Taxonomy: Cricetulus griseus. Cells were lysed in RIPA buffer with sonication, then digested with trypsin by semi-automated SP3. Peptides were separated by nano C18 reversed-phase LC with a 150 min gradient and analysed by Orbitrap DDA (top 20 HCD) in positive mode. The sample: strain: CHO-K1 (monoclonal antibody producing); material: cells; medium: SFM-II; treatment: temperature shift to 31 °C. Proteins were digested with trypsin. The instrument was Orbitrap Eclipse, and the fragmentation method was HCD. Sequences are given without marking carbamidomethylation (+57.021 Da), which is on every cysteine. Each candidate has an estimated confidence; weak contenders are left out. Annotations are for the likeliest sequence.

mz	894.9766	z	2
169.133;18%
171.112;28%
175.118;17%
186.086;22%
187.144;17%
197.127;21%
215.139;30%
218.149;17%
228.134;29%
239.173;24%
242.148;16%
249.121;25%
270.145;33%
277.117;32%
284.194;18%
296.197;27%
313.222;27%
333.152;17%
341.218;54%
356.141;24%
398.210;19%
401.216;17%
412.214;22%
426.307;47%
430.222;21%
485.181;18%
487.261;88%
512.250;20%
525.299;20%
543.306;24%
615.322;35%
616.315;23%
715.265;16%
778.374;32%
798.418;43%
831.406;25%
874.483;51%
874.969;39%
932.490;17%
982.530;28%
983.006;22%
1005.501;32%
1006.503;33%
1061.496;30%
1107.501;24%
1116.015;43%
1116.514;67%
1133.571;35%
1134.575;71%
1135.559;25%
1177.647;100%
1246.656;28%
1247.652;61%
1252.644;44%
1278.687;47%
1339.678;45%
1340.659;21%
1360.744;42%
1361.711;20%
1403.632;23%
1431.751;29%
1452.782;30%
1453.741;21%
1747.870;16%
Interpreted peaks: {"175.118": "y1", "487.261": "y5", "615.322": "y6", "778.374": "y7", "1005.501": "y9", "1133.571": "y10", "1246.656": "y11", "430.222": "b5", "543.306": "b6", "270.145": "b3-H2O", "412.214": "b5-H2O", "525.299": "b6-H2O", "1006.503": "y9 iso1"}
Ranked matches:
* STVAALLQNLYQPTGGR | high, 99%
Elemental formula: C78H129N23O25
Calculated mass: 1787.9530 Da
Precursor neutral mass: 1787.939 Da
Order taken from the database: S1-A5, N9-L10, P13-G16
Likely interfering peptide: GLLGLPEEETELDNLTEFNTAHNK (3+), giving b2 171.112, b3 284.194, b4 341.218, y3 398.210, y7 831.406, y9 1061.496